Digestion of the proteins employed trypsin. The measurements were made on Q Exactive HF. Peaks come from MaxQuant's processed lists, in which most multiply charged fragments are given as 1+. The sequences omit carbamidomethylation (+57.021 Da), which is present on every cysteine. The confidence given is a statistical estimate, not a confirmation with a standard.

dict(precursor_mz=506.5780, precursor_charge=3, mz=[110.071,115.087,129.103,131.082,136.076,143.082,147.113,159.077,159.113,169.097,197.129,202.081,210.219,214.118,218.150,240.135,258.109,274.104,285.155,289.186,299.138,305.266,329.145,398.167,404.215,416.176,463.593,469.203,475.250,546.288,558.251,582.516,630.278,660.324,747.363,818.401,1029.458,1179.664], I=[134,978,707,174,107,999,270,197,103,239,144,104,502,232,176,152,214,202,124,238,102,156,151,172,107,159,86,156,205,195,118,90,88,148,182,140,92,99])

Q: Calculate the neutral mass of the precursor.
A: 1516.712 Da; that is (m/z − 1.00728) times 3.

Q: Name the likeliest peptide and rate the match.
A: AAASDAAAAASNAADAAK [confident, 99%]

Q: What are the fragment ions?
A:
- b2, 143.08
- a2, 115.09
- y1-H2O, 129.10
- y1, 147.11
- y3, 289.19
- b3, 214.12
- internal-DAA, 258.11
- y5, 475.25
- internal-ASD, 274.10
- internal-AS, 159.08
- y6, 546.29
- y8, 747.36
- y2, 218.15
- internal-AS-CO, 131.08
- b5-H2O, 398.17
- b5, 416.18
- b6-H2O, 469.20
- internal-DAAA, 329.15
- y7, 660.32
- y9, 818.40
- internal-AAAA, 285.16
- b7, 558.25
- y4, 404.22
- internal-SN, 202.08

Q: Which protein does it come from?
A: LIPOPROTEIN (H16_A3341, Q0K6G1), residues 43 to 60.